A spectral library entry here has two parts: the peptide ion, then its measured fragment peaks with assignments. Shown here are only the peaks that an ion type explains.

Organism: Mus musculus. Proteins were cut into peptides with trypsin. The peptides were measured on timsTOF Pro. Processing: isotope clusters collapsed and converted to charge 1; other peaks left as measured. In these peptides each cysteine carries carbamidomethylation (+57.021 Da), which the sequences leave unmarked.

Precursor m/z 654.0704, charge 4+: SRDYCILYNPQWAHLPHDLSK
m_z=347.2310, int=8, ion=y3
m_z=359.1664, int=24, ion=b3
m_z=522.2310, int=32, ion=b4
m_z=602.3163, int=20, ion=y10^2+
m_z=682.2592, int=85, ion=b5
m_z=696.3661, int=58, ion=y6
m_z=767.3502, int=77, ion=a6
m_z=795.3418, int=100, ion=b6
m_z=809.4492, int=11, ion=y7
m_z=880.4324, int=23, ion=a7
m_z=908.4333, int=43, ion=b7
m_z=1017.5555, int=13, ion=y9
m_z=1203.6331, int=13, ion=y10
m_z=1428.7388, int=31, ion=y12
How sure: firm

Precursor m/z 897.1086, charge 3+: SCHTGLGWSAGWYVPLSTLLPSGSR
m_z=302.1416, int=2, ion=y3-17
m_z=350.1468, int=1, ion=WY internal
m_z=355.1953, int=2, ion=LPSG internal
m_z=365.2192, int=1, ion=y7^2+
m_z=407.1726, int=3, ion=GWY internal
m_z=486.1701, int=2, ion=b4
m_z=486.2224, int=2, ion=y5-17
m_z=503.2518, int=39, ion=y5
m_z=512.3040, int=8, ion=PLSTL internal
m_z=616.3366, int=15, ion=y6
m_z=656.2793, int=4, ion=b6
m_z=729.4262, int=8, ion=y7
m_z=830.4689, int=10, ion=y8
m_z=917.5081, int=19, ion=y9
m_z=921.4374, int=3, ion=b17-18^2+
m_z=971.9589, int=2, ion=b18-18^2+
m_z=1030.5857, int=5, ion=y10
m_z=1039.4464, int=2, ion=b10-18
m_z=1094.0363, int=3, ion=b20^2+
m_z=1109.6221, int=2, ion=y11-18
m_z=1114.4738, int=5, ion=b11
m_z=1127.6395, int=100, ion=y11
m_z=1226.7144, int=14, ion=y12
m_z=1272.5527, int=16, ion=a12
m_z=1282.5374, int=7, ion=b12-18
m_z=1300.5549, int=18, ion=b12
m_z=1435.6274, int=16, ion=a13
m_z=1463.6157, int=29, ion=b13
m_z=1544.6598, int=10, ion=b14-18
m_z=1562.6863, int=20, ion=b14
How sure: firm